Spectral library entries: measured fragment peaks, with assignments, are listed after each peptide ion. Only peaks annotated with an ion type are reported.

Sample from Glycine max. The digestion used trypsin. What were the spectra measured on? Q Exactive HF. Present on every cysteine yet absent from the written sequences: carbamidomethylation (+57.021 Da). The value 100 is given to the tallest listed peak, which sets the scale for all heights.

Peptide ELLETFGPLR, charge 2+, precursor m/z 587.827
BEGIN PEAKS
"84.0451","11" = E-H2O immonium
"86.0969","100" = L/I immonium
"102.0554","10" = a1
"120.0809","26" = F immonium
"155.0818","2" = int. GP
"175.1189","12" = y1
"199.1805","5" = int. LL-CO
"215.1388","33" = a2
"225.1236","3" = b2-H2O
"227.1754","3" = int. LL
"243.1340","21" = b2
"338.2072","3" = b3-H2O
"385.2549","2" = y3
"425.2503","3" = y4-NH3
"442.2779","13" = y4
"690.3926","20" = y6
"801.4257","4" = y7-H2O
"819.4344","15" = y7
"932.5222","10" = y8
END PEAKS
Match confidence: 99%